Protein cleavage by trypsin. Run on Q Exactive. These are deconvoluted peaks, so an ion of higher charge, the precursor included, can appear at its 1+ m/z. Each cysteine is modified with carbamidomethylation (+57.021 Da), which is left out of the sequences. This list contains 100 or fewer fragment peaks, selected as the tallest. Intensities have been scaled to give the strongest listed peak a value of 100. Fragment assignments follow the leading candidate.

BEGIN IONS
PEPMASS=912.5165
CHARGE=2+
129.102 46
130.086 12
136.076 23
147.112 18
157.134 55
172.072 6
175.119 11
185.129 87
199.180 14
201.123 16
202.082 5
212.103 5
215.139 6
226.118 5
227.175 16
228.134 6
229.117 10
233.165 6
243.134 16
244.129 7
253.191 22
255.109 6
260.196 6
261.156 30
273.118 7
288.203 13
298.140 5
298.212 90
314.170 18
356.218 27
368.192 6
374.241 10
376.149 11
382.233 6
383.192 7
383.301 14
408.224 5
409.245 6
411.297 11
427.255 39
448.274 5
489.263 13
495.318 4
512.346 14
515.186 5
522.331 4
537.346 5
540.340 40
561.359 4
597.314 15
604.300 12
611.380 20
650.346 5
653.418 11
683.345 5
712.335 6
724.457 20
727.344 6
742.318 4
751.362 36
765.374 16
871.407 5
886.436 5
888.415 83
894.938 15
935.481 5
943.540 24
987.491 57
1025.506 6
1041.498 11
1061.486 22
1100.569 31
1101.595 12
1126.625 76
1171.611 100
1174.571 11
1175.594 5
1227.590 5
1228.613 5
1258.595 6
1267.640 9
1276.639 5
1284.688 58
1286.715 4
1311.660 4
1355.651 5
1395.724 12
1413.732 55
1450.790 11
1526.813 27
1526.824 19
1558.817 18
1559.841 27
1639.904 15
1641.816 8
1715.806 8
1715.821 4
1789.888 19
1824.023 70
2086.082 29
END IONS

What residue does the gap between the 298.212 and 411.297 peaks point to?
Taking the difference yields 113.085, in agreement with leucine or isoleucine (L/I), residue mass 113.084.

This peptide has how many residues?
16 amino acid residues.

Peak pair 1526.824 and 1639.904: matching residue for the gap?
For a gap of 113.080, the match is leucine or isoleucine (L/I), with residue mass 113.084.

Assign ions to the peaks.
y1-H2O: 129.102
y1-NH3: 130.086
y1: 147.112
a2: 157.134
b2: 185.129
int LL-CO: 199.180
int DL-CO: 201.123
int LE-CO: 215.139
int LL: 227.175
int LN: 228.134
int DL: 229.117
int LE: 243.134
y2-NH3: 244.129
y2: 261.156
b3: 298.212
int EIA: 314.170
int LLE: 356.218
y3: 374.241
a4: 383.301
b4: 411.297
int ALLE: 427.255
y4: 489.263
a5: 512.346
int HFDD: 515.186
b5-H2O: 522.331
b10++: 537.346
b5: 540.340
y5: 604.300
b6: 653.418
b7: 724.457
y6: 751.362
y7-NH3: 871.407
y7: 888.415
y8: 987.491
y9: 1100.569
y10: 1171.611
y11: 1284.688
y12-H2O: 1395.724
y12: 1413.732
b13: 1450.790
y13: 1526.824
y14: 1639.904
p: 1824.023

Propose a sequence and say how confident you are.
LALLEIALVHFDDLNK
How sure: confident, 99%

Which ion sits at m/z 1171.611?
The ion observed at m/z 1171.611 is y10. It represents the last 10 residues (ALVHFDDLNK), charge 1+.

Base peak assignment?
Peak m/z 1171.611 -> y10: the last 10 residues (ALVHFDDLNK), charge 1+.